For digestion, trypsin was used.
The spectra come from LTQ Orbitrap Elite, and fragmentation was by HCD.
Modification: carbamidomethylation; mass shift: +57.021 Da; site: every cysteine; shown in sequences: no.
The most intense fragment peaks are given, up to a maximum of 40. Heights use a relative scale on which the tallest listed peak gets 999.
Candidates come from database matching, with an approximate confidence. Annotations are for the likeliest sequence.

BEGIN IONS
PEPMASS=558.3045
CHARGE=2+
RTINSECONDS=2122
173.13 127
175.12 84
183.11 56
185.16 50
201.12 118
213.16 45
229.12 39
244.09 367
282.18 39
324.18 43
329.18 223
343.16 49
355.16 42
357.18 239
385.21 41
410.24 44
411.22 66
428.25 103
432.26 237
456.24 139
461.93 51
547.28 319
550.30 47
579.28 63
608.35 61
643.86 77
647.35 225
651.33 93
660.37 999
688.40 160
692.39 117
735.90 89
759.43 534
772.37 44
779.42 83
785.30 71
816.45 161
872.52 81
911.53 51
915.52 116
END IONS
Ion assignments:
mz,ion
173.13,internal SI-CO
175.12,y1
183.11,internal SI-H2O
185.16,internal LV-CO
201.12,internal SI
213.16,internal LV
229.12,internal DL
244.09,b3
329.18,a4
357.18,b4
428.25,y8-NH3^2+
432.26,y4
456.24,b5
547.28,y5
660.37,y6
759.43,y7
872.52,y8
Best match: AGDLVIDGSIR (very high)
Elemental formula: C47H82N14O17 | Theoretical neutral mass: 1114.5982 Da | Error: -3.4 ppm | Matched intensity: 67% | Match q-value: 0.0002